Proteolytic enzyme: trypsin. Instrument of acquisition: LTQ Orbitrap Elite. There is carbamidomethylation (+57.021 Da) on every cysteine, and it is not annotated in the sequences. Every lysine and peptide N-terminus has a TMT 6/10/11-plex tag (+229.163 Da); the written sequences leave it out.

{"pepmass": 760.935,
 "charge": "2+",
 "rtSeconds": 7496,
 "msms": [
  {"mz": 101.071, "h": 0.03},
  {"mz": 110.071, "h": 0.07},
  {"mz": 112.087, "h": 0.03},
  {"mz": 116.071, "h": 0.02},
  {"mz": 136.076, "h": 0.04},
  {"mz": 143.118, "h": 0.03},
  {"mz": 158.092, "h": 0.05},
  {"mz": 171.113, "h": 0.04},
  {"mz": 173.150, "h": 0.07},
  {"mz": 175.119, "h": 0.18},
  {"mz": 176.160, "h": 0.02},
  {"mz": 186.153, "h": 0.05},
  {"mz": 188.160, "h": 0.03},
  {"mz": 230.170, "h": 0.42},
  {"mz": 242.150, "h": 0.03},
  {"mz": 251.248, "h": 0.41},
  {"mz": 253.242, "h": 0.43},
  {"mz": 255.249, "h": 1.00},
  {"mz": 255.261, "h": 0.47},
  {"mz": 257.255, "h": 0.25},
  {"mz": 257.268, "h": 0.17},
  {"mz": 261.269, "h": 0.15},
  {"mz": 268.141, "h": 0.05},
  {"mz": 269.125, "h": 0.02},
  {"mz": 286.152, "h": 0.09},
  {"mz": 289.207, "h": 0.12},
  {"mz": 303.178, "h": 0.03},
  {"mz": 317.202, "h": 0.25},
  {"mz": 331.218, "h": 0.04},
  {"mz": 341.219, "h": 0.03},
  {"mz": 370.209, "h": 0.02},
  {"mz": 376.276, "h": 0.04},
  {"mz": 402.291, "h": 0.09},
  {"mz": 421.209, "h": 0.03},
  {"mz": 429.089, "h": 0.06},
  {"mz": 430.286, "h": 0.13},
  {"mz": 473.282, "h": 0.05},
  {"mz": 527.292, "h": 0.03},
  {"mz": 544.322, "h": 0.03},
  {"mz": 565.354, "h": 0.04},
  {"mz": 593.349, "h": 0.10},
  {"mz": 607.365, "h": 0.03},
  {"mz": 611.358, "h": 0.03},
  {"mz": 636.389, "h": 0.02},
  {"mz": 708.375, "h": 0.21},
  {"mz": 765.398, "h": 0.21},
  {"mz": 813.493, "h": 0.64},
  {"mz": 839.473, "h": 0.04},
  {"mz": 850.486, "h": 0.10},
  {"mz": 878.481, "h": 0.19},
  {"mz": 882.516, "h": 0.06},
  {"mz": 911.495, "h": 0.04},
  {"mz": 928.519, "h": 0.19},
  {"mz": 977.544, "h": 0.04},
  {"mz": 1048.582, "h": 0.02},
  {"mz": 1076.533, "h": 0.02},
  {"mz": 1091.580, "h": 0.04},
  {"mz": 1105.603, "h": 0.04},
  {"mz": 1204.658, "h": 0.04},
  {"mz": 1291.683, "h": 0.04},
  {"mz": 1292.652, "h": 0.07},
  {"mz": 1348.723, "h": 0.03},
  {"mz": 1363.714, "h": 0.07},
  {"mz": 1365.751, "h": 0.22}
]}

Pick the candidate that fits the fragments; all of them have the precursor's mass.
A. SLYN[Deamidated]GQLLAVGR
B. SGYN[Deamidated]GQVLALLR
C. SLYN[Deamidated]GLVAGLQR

C
Totals of matched b and y ions: 10 for A, 3 for B and 17 for C.

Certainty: 0.99
Peak assignments: y1+ at 175.119, y2+ at 303.178, y4+ at 473.282, y5+ at 544.322, y8+ at 813.493, y9+ at 928.519, y10+ at 1091.580, y11+ at 1204.658, b1+ at 317.202, b2+ at 430.286, b3+ at 593.349, b4+ at 708.375, b5+ at 765.398, b6+ at 878.481, b7+ at 977.544, b8+ at 1048.582, b9+ at 1105.603, y1-NH3+ at 158.092, y2-NH3+ at 286.152, y5-NH3+ at 527.292, y9-NH3+ at 911.495, a1+ at 289.207, a2+ at 402.291, a3+ at 565.354, a6+ at 850.486, int AGL at 242.150, int GLVA at 341.219, int AGLQ at 370.209, imm Q at 101.071, imm R-NH3 at 112.087, imm Y at 136.076, intact tag at 230.170